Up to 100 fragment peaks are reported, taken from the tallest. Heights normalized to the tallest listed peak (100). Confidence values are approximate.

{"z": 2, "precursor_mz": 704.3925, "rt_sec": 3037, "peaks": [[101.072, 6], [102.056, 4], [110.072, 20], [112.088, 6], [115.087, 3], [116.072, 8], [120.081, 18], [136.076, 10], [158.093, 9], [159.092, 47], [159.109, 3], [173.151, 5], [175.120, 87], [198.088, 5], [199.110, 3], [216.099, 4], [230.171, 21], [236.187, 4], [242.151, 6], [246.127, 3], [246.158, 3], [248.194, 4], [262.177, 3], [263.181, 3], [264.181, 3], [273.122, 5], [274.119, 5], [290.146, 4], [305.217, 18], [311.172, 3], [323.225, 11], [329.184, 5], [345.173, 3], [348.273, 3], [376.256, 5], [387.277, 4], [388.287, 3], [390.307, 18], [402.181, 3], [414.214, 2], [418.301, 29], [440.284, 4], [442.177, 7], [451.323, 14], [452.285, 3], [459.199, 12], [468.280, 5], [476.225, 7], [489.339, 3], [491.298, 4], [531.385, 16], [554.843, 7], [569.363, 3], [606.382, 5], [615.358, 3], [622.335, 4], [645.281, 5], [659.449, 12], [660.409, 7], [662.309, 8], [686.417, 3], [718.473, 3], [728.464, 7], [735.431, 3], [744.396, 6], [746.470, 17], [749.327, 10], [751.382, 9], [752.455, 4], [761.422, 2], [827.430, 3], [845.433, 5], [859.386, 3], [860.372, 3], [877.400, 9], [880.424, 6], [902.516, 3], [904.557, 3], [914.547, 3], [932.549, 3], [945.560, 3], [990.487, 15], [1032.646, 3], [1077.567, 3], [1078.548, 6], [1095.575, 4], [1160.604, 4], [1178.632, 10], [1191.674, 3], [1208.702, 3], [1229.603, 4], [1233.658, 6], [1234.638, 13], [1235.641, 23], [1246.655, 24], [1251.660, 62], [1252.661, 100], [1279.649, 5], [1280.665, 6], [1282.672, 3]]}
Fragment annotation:
y1 +R 175.120
y2 +D 290.146
y3 +W 476.225
y4 +W 662.309
y5 +S 749.327
y6 +Q 877.400
y7 +I 990.487
b1 +(+304.21)-I 418.301
b2 +I 531.385
b3 +Q 659.449
b4 +S 746.470
b5 +W 932.549
b7 +WD 1233.658
y1-NH3 158.093
y2-NH3 273.122
y3-NH3 459.199
y4-NH3 645.281
y6-H2O 859.386
y6-NH3 860.372
b4-H2O 728.464
b5-H2O 914.547
a1 390.307
a5 904.557
int(IQS-H2O) 311.172
int(IQS) 329.184
int(QSW) 402.181
imm Q 101.072
imm R-NH3 112.088
imm W 159.092
cleaved tag 305.217
Peptide: (+304.21)-IIQSWWDR (confidence 99%)
Modifications: a TMTpro tag on the N-terminus; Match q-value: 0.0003; Taxon: Mus musculus; Precursor neutral mass: 1406.770 Da; Order taken from the database: none

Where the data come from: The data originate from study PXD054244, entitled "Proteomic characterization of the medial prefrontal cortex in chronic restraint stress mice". Species: Mus musculus. Sample conditions: material: medial prefrontal cortex. The proteins underwent trypsin digestion. Instrument: Orbitrap Fusion Lumos.